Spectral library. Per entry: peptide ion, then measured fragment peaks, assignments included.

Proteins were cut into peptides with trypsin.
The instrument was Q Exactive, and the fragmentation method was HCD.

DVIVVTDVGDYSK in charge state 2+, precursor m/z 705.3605
120.081	27	?
129.065	7	?
129.103	52	y1-H2O+
130.087	18	y1-NH3+
133.043	7	?
136.076	66	imm. Y
141.101	6	?
143.118	17	?
147.113	21	y1+
157.097	7	int VG
169.097	14	?
169.133	9	?
171.113	8	?
171.149	8	int VV-CO
173.129	14	int VT-CO
175.119	32	?
183.113	9	int VT-H2O
185.128	7	?
185.165	35	int VI-CO
187.072	9	?
187.108	98	a2+
199.145	6	int VV
199.181	17	?
201.124	14	int VT
209.097	9	?
213.160	23	int VI
214.156	6	?
215.103	100	b2+
215.137	6	?
216.100	9	?
216.134	7	y2-H2O+
218.085	6	?
227.176	13	?
228.135	6	?
234.145	11	y2+
242.150	12	?
248.162	8	?
283.166	8	?
286.139	7	?
300.193	6	a3+
316.152	7	int VTD
328.187	74	b3+
333.111	6	?
359.205	7	?
397.209	31	y3+
411.224	10	?
427.254	13	b4+
488.196	9	?
512.237	11	y4+
526.250	10	?
569.260	22	y5+
641.388	21	?
668.324	30	y6+
783.345	10	?
804.397	6	?
866.406	8	?
884.402	42	y8+
910.420	7	?
927.450	16	?
983.463	52	y9+
1082.541	34	y10+
1151.581	7	?
1155.608	6	?
1195.621	7	y11+
P(correct): 99%

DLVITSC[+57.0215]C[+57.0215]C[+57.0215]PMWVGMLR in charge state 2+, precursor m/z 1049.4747
120.081	7	?
129.102	5	?
133.043	9	imm. C(cam)
136.076	8	?
141.103	4	?
175.119	17	y1+
183.148	5	?
185.165	9	int LV-CO
201.123	65	a2+
209.093	5	?
211.143	7	?
212.104	5	?
213.160	10	int LV
215.139	7	int IT
217.081	4	?
220.221	7	?
229.118	100	b2+
244.090	5	?
261.158	6	?
266.150	4	?
271.174	5	y2-NH3+
283.166	8	?
288.203	10	y2+
296.197	4	int VIT-H2O
301.088	5	?
312.154	6	?
314.208	5	int VIT
321.071	5	int C[+57.0215]C[+57.0215]
328.186	70	b3+
328.223	7	?
330.611	4	?
341.182	4	?
427.182	6	?
429.231	5	?
441.273	6	b4+
476.264	42	y4+
542.316	5	b5+
575.337	20	y5+
761.415	11	y6+
776.426	6	?
836.316	5	?
989.509	49	y8+
1149.543	16	y9+
1200.662	5	?
1201.680	6	?
1281.650	12	?
1282.674	11	?
1309.565	17	y10+
1469.598	13	y11+
1556.623	20	y12+
1557.656	18	?
1562.424	5	?
1629.783	5	?
1657.689	28	y13+
1770.767	6	y14+
1771.760	9	y14+ isotope
1881.505	6	?
1882.036	6	?
P(correct): 99%

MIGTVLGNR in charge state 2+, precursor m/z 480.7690
120.081	30	?
129.102	56	?
130.086	19	?
136.076	50	?
141.102	11	?
143.118	10	?
147.113	22	?
157.097	4	?
157.134	16	?
158.092	7	y1-NH3+
159.077	5	?
169.097	10	?
169.133	7	?
171.113	5	?
172.116	57	?
173.129	5	?
175.119	34	y1+
183.113	5	?
183.149	5	?
185.128	4	?
185.165	8	?
186.125	4	?
187.144	9	?
200.139	4	?
201.123	9	?
213.087	5	?
213.160	5	?
215.139	7	?
217.137	100	a2+
226.119	4	?
240.134	17	int GTV-H2O
244.165	8	?
245.132	10	b2+
249.160	5	?
254.149	5	?
258.144	9	int GTV
260.197	5	?
272.136	4	y2-NH3+
294.181	7	?
306.160	4	?
311.178	4	?
329.156	7	y3-NH3+
346.184	14	y3+
423.726	5	?
442.240	6	y4-NH3+
459.268	18	y4+
488.235	5	?
492.293	4	?
501.315	5	?
547.300	5	?
558.335	14	y5+
615.355	10	b6+
659.384	9	y6+
678.360	14	?
698.397	12	y7-H2O+
699.391	7	?
716.406	83	y7+
728.439	5	?
745.422	5	?
749.393	14	?
751.381	5	?
778.421	11	?
829.493	10	y8+
846.450	6	?
P(correct): 99%

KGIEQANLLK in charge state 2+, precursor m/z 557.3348
120.081	36	?
129.066	13	?
129.103	100	y1-H2O+
130.065	6	?
130.087	27	y1-NH3+
136.076	79	?
143.118	6	?
147.113	36	y1+
169.060	6	?
169.134	13	?
171.077	5	?
171.112	5	?
173.129	8	?
175.120	21	?
185.165	15	?
186.123	5	b2+
187.144	17	?
188.103	6	?
197.129	16	?
198.088	6	?
204.135	14	?
213.160	9	?
215.139	9	?
216.098	35	?
230.114	14	?
234.124	17	?
235.107	6	?
245.092	5	?
247.141	6	?
260.197	14	y2+
262.119	6	?
275.208	22	?
283.145	19	?
295.185	7	?
299.135	18	?
311.139	5	?
314.208	6	?
317.146	16	?
325.224	23	?
363.199	11	?
367.197	10	?
425.263	9	?
440.262	9	?
471.329	64	?
476.281	13	?
514.266	9	?
545.289	6	?
584.410	11	?
591.310	7	?
627.341	7	b6+
643.414	6	?
648.336	10	?
670.350	6	?
683.482	24	?
685.402	5	?
724.373	28	b7-NH3+
741.394	11	b7+
763.357	18	?
796.562	11	?
815.454	6	y7+
853.418	7	?
854.462	9	b8+
897.608	10	?
985.567	10	y9+
P(correct): 99%